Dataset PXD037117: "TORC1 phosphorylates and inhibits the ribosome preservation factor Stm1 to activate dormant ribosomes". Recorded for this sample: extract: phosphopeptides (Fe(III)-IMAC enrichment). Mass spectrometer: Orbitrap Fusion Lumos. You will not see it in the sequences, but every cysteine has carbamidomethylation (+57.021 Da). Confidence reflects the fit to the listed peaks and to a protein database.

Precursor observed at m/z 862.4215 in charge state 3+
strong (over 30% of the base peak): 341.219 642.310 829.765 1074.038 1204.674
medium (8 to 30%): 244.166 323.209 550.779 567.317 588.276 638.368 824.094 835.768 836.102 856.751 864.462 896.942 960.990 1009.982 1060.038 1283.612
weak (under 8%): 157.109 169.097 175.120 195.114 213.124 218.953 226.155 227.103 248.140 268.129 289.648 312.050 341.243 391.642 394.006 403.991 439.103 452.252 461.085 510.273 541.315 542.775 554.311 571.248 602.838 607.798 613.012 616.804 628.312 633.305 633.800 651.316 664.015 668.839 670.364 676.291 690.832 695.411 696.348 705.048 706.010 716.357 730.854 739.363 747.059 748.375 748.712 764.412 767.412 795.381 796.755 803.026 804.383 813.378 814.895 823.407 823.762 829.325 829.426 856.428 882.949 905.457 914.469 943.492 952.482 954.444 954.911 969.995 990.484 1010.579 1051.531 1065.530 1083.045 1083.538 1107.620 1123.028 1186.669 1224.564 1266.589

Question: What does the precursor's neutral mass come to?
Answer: A neutral mass of 2584.243 Da follows from (m/z − 1.00728) × 3.

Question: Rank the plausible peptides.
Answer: {"RAASSDQLRDNS(ph)PPPAFKPEPPK": 0.99}

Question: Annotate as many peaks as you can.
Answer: PA internal at 169.097 | PP internal at 195.114 | y2-H2O at 226.155 | PE internal at 227.103 | y2 at 244.166 | y3-H2O at 323.209 | y3 at 341.219 | y4-H2O at 452.252 | PPPAF internal at 510.273 | PPAFK internal at 541.315 | b10++ at 550.779 | y10++ at 554.311 | y5 at 567.317 | b6-NH3 at 571.248 | b6 at 588.276 | y11++ at 602.838 | b11++ at 607.798 | PPPAFK internal at 638.368 | b12-H3PO4++ at 642.310 | PAFKPE internal at 670.364 | b13-H3PO4++ at 690.832 | y6 at 695.411 | b14-H3PO4++ at 739.363 | b16-H3PO4++ at 823.407 | b8 at 829.426 | precursor-H3PO4+++ at 829.765 | precursor-H2O+++ at 856.428 | precursor-NH3+++ at 856.751 | b17-H3PO4++ at 896.942 | b18-H3PO4++ at 960.990 | y17-H2O++ at 990.484 | b18++ at 1009.982 | y9 at 1010.579 | y19-H3PO4++ at 1051.531 | b20-H3PO4++ at 1074.038 | b10-NH3 at 1083.538 | y10 at 1107.620 | b20++ at 1123.028 | y11-H2O at 1186.669 | y11 at 1204.674 | b12-H3PO4 at 1283.612

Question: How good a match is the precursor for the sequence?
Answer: m/z calculated: 862.4218. Resulting error: -0.3 ppm.

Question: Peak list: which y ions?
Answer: y2, y3, y5, y6, y9, y10 and y11.

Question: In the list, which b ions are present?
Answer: b6, b8, b10, b11, b18 and b20.

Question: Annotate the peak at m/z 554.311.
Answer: Ion: y10++. m/z: 554.311. Corresponds to the last 10 residues (PPAFKPEPPK), charge 2+.